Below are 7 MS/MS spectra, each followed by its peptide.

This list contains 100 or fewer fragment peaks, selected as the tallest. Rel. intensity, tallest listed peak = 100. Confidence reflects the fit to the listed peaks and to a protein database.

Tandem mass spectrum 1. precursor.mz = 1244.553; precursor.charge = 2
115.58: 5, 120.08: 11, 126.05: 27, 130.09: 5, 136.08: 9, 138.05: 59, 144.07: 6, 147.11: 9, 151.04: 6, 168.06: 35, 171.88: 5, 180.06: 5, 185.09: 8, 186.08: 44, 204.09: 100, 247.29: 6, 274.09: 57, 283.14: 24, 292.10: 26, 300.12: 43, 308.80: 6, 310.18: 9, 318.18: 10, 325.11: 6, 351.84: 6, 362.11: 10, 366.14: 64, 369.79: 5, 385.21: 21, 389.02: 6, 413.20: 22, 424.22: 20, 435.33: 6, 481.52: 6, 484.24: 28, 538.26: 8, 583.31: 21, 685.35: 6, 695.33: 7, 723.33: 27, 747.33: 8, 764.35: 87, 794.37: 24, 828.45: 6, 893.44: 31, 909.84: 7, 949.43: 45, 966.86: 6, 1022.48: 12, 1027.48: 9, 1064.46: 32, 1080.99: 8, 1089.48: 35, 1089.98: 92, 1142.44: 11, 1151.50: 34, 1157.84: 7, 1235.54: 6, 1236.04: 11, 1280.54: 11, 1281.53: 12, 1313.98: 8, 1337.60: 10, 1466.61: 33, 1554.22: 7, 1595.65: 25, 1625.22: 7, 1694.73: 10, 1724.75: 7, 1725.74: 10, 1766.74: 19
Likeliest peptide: FYPSDIAVEWESN[Deamidated]GQPENNYK
P(correct): 0.99
Calculated mass: 2487.0866 Da
Peaks accounted for: y1 = 147.11 | y2 = 310.18 | y3 = 424.22 | y4 = 538.26 | y6 = 764.35 | y8 = 949.43 | y9 = 1064.46 | y10 = 1151.50 | y11 = 1280.54 | y12 = 1466.61 | y13 = 1595.65 | y14 = 1694.73 | y19²⁺ = 1089.48 | b6 = 723.33 | b7 = 794.37 | b8 = 893.44 | b9 = 1022.48 | b11 = 1337.60 | b15 = 1724.75 | y1-NH3 = 130.09 | y6-NH3 = 747.33 | a2 = 283.14 | a6 = 695.33 | parent-H2O²⁺ = 1235.54 | parent-NH3²⁺ = 1236.04 | int(PSD) = 300.12 | int(PSDI) = 413.20 | int(PSDIA) = 484.24 | int(PSDIAV) = 583.31 | imm. F = 120.08 | imm. Y = 136.08

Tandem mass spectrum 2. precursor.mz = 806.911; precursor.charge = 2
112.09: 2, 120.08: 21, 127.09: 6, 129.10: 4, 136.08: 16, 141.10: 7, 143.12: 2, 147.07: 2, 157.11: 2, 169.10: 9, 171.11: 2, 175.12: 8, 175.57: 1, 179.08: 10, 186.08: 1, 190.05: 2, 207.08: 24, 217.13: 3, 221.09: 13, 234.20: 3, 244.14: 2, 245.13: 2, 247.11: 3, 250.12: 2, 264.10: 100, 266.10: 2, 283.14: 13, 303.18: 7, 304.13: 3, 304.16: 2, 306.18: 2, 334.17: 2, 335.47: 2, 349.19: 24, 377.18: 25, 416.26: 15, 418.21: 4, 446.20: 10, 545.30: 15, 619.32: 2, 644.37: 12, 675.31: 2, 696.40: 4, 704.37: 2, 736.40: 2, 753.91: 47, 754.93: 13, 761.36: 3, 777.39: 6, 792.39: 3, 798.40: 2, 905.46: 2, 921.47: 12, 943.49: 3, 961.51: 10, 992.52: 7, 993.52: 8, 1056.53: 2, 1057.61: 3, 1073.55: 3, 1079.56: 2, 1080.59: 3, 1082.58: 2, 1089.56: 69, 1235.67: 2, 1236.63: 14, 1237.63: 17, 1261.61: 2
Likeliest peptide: [Carbamyl]-YGLFPANYVELRQ
P(correct): 0.99
Calculated mass: 1611.8045 Da
Peaks accounted for: y1 = 147.07 | y2 = 303.18 | y3 = 416.26 | y4 = 545.30 | y5 = 644.37 | y7 = 921.47 | y8 = 992.52 | y9 = 1089.56 | y10 = 1236.63 | b1 = 207.08 | b2 = 264.10 | b3 = 377.18 | a1 = 179.08 | a3 = 349.19 | int(PA-CO) = 141.10 | int(GL-CO) = 143.12 | int(PA) = 169.10 | int(GL) = 171.11 | int(AN) = 186.08 | int(FP-CO) = 217.13 | int(FP) = 245.13 | int(PAN) = 283.14 | int(PANY) = 446.20 | imm. R-NH3 = 112.09 | imm. F = 120.08 | imm. Y = 136.08 | y8 isotope = 993.52 | y10 isotope = 1237.63

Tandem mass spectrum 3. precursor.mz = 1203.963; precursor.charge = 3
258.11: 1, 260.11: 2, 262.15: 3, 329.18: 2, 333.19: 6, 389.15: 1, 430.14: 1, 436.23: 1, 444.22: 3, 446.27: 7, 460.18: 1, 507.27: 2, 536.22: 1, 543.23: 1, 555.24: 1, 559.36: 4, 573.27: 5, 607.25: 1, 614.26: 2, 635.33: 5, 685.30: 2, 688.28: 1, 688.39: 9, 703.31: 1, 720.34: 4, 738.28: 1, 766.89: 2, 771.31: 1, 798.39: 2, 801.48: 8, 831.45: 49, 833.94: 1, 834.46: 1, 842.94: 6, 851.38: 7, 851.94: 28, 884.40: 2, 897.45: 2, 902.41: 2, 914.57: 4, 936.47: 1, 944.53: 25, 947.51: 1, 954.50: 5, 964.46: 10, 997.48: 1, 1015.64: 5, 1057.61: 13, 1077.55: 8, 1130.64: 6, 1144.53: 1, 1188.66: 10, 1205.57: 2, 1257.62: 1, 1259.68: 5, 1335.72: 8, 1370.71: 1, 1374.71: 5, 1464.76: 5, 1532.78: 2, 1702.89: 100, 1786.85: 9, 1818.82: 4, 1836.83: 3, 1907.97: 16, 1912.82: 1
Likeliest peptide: [Acetyl]-PVPAFNVINGGSHAGNKLAMQEFMILPVGAANFR
P(correct): 0.90
Calculated mass: 3608.8384 Da
Peaks accounted for: y3 = 436.23 | y4 = 507.27 | y6 = 635.33 | y8 = 831.45 | y9 = 944.53 | y10 = 1057.61 | y11 = 1188.66 | y12 = 1335.72 | y13 = 1464.76 | y17²⁺ = 954.50 | b17²⁺ = 851.94 | b17-H2O²⁺ = 842.94 | int(QE) = 258.11 | int(MQ) = 260.11 | int(MQE) = 389.15 | int(AMQE) = 460.18 | int(MQEF) = 536.22

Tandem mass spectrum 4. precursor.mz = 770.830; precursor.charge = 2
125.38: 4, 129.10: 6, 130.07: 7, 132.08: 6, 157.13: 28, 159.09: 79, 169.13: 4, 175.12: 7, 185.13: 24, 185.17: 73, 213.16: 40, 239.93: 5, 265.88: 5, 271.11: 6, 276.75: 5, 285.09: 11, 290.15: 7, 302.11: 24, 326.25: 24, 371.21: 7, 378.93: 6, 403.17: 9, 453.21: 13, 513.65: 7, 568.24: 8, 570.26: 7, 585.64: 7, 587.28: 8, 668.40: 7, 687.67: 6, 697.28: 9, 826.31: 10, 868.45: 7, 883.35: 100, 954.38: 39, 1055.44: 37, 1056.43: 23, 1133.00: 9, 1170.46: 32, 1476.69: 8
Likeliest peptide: ALWDTAGQ[Deamidated]EDYDR
P(correct): 0.99
Calculated mass: 1539.6478 Da
Peaks accounted for: y1 = 175.12 | y2 = 290.15 | y3 = 453.21 | y4 = 568.24 | y5 = 697.28 | y6 = 826.31 | y7 = 883.35 | y8 = 954.38 | y9 = 1055.44 | y10 = 1170.46 | b2 = 185.13 | b3 = 371.21 | b5 = 587.28 | a2 = 157.13 | int(WD) = 302.11 | int(WDT) = 403.17 | imm. W = 159.09

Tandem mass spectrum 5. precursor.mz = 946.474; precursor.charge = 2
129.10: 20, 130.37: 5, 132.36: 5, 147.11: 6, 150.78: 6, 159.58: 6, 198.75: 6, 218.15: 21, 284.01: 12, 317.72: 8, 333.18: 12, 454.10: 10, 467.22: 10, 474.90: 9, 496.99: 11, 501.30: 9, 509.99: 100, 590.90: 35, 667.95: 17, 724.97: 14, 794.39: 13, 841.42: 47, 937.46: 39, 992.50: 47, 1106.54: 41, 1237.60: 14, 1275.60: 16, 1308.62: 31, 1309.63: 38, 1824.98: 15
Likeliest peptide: [Carbamyl]-AKNQVAMNPTNTVFDAK
P(correct): 0.99
Calculated mass: 1890.9258 Da
Peaks accounted for: y1 = 147.11 | y2 = 218.15 | y3 = 333.18 | y7 = 794.39 | y9 = 992.50 | y10 = 1106.54 | y11 = 1237.60 | y12 = 1308.62 | y1-H2O = 129.10 | parent-H2O²⁺ = 937.46 | y12 isotope = 1309.63

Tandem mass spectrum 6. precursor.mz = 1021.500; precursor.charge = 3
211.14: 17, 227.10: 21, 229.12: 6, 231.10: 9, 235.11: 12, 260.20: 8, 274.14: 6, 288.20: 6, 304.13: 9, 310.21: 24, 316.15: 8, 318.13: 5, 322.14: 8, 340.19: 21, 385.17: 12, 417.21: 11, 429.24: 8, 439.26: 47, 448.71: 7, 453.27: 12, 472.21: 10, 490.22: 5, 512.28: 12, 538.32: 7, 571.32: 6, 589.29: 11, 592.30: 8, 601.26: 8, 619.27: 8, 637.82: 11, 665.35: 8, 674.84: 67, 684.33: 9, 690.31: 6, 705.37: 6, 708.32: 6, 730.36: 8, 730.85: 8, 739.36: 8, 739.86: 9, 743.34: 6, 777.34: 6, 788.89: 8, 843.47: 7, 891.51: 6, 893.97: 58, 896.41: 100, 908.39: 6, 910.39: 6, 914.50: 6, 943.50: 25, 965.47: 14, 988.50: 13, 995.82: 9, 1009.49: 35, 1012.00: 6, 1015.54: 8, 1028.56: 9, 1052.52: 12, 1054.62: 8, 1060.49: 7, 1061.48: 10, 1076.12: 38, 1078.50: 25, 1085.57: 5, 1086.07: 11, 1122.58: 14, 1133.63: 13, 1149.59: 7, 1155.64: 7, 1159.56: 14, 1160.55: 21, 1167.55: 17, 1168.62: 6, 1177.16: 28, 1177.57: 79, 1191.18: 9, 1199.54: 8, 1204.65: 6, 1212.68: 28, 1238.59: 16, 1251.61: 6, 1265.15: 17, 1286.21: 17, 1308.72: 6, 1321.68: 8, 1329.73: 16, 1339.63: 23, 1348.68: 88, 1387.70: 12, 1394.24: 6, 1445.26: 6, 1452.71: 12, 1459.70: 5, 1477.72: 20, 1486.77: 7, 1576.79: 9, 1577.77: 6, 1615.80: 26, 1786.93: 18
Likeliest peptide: [Acetyl]-YASIC[Carbamidomethyl]QQNGIVPIVEPEILPDGDHDLK
P(correct): 0.90
Calculated mass: 3061.5067 Da
Peaks accounted for: y2 = 260.20 | y4 = 512.28 | y6 = 684.33 | y8 = 896.41 | y8²⁺ = 448.71 | y9 = 1009.49 | y10 = 1122.58 | y11 = 1251.61 | y12 = 1348.68 | y12²⁺ = 674.84 | y13 = 1477.72 | y13²⁺ = 739.36 | y14 = 1576.79 | y14²⁺ = 788.89 | y16 = 1786.93 | y16²⁺ = 893.97 | y17²⁺ = 943.50 | y19²⁺ = 1028.56 | y20²⁺ = 1085.57 | y21²⁺ = 1149.59 | y13-H2O = 1459.70 | y13-H2O²⁺ = 730.36 | y13-NH3²⁺ = 730.85 | y22-H2O²⁺ = 1204.65 | int(IVP) = 310.21 | int(PEI) = 340.19 | int(PIVE) = 439.26 | int(PEIL) = 453.27 | int(PIVEPE) = 665.35 | y13²⁺ isotope = 739.86 | y20²⁺ isotope = 1086.07

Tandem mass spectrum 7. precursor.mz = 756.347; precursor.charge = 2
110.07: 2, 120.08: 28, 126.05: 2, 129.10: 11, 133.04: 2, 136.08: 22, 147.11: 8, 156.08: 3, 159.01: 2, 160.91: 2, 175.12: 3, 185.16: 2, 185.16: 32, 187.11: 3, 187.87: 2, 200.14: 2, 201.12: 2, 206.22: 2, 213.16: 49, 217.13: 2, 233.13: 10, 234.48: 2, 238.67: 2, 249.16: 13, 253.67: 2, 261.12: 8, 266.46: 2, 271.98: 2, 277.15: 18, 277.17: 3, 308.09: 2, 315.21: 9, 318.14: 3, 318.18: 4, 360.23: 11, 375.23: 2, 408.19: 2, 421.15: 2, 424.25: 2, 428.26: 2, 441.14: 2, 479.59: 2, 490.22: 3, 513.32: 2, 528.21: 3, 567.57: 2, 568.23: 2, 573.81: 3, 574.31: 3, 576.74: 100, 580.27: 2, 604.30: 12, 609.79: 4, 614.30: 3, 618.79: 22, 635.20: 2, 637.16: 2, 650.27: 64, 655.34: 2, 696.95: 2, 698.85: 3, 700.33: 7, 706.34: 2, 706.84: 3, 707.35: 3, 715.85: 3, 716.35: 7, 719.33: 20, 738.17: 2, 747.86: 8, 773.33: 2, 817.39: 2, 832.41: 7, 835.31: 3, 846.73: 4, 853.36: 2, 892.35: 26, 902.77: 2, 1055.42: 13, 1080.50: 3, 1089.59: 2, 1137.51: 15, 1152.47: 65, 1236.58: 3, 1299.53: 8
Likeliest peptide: VLFPYGGC[Carbamidomethyl]QGN[Deamidated]GNK
P(correct): 0.95
Calculated mass: 1510.6875 Da
Peaks accounted for: y1 = 147.11 | y3 = 318.18 | y5 = 490.22 | y9 = 892.35 | y10 = 1055.42 | y10²⁺ = 528.21 | y11 = 1152.47 | y11²⁺ = 576.74 | y12 = 1299.53 | y12²⁺ = 650.27 | b2 = 213.16 | b3 = 360.23 | y1-H2O = 129.10 | y11-NH3²⁺ = 568.23 | a2 = 185.16 | int(PY-CO) = 233.13 | int(PY) = 261.12 | int(PYG) = 318.14 | int(FPY) = 408.19 | imm. F = 120.08 | imm. C(cam) = 133.04 | imm. Y = 136.08
Apparently also in the isolation window: LYVGTM[Oxidation]LDGGDLSR, charge 2, m/z 756.87; its peaks: y1 = 175.12 | b2 = 277.15 | y3 = 375.23 | y6 = 604.30 | y7 = 719.33 | y8 = 832.41 | y10 = 1080.50 | y11 = 1137.51 | y12 = 1236.58

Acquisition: The origin of the sample is Homo sapiens. Tandem mass spectra were obtained by HCD.